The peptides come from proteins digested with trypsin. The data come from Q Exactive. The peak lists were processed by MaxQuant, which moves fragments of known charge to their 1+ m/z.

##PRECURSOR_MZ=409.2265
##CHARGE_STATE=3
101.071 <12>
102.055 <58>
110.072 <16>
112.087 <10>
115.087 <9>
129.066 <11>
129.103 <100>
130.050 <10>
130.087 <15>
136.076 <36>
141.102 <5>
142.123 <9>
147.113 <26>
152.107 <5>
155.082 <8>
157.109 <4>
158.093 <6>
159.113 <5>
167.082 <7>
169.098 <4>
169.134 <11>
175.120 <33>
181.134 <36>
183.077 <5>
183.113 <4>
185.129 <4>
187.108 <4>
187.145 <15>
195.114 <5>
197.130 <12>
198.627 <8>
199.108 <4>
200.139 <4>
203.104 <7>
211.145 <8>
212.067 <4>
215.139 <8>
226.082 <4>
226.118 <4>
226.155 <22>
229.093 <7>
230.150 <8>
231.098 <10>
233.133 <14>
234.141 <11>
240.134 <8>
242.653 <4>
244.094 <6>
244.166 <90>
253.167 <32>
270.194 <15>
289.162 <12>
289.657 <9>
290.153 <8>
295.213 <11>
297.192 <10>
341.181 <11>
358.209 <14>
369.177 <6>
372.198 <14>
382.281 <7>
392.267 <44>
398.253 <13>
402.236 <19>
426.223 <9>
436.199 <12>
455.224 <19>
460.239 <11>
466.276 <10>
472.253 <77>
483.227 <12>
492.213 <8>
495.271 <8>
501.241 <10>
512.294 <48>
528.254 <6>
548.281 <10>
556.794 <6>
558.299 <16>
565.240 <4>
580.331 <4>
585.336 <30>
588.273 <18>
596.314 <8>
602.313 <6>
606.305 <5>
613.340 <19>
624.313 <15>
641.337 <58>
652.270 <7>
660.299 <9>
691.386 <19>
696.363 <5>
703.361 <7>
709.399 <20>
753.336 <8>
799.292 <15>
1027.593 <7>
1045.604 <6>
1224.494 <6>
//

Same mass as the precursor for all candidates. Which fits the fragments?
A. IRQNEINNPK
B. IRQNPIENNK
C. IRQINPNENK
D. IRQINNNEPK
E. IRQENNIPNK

Candidate A.

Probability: 99%
Peak annotations: 147.113 -> y1 | 244.166 -> y2 | 358.209 -> y3 | 472.253 -> y4 | 585.336 -> y5 | 556.794 -> y9++ | 270.194 -> b2 | 398.253 -> b3 | 512.294 -> b4 | 641.337 -> b5 | 129.103 -> y1-H2O | 130.087 -> y1-NH3 | 226.155 -> y2-H2O | 341.181 -> y3-NH3 | 455.224 -> y4-NH3 | 696.363 -> y6-H2O | 548.281 -> y9-NH3++ | 253.167 -> b2-NH3 | 495.271 -> b4-NH3 | 624.313 -> b5-NH3 | 426.223 -> b7-NH3++ | 613.340 -> precursor++ | 528.254 -> RQNE internal | 101.071 -> imm. Q | 102.055 -> imm. E | 112.087 -> imm. R-NH3